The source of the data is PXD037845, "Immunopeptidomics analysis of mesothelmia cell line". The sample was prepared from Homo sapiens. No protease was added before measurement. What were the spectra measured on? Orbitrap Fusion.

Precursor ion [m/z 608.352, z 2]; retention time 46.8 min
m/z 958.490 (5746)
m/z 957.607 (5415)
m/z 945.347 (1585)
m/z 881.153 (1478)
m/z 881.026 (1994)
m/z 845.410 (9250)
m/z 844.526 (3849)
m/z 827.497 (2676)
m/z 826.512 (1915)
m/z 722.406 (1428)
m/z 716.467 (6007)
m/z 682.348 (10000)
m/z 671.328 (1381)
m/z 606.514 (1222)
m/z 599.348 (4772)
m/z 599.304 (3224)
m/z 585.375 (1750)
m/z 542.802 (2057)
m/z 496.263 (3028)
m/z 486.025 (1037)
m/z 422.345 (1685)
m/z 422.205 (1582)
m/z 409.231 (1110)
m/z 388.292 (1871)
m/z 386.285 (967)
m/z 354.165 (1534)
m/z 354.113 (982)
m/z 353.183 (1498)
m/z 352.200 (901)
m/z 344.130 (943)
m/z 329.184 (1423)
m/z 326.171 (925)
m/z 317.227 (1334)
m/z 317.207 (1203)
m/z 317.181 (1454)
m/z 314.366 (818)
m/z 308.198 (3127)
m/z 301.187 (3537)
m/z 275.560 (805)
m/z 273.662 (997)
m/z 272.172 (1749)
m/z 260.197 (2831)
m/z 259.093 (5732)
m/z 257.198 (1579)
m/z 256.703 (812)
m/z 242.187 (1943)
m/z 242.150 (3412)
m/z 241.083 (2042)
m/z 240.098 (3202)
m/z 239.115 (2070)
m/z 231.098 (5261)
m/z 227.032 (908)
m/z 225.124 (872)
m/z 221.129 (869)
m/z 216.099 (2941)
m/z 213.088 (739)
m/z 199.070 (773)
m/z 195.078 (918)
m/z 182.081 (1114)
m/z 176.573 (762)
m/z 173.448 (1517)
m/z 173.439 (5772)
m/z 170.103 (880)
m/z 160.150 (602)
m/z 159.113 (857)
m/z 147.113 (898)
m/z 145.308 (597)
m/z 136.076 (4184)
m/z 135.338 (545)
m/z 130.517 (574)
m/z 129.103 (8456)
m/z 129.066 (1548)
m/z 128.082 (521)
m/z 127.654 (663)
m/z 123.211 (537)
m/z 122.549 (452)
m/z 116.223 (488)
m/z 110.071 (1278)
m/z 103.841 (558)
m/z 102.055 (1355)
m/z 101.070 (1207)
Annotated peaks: {"y2": 260.197, "y3": 388.292, "y6": 716.467, "y7": 844.526, "y8": 957.607, "b2": 259.093, "b9(2+)": 542.802, "y2-18": 242.187, "y7-18": 826.512, "y7-17": 827.497, "b2-18": 241.083, "b3-18": 354.165, "a1": 102.055, "a2": 231.098, "p-18(2+)": 599.348, "int LQS": 329.184, "imm. Q": 101.070}
Suggested sequence: EELQSQIKKI [99%]
Mods: none
Matched intensity: 30%
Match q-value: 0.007
Precursor neutral mass: 1214.689 Da
Order not fixed by the main ion series: S5-I7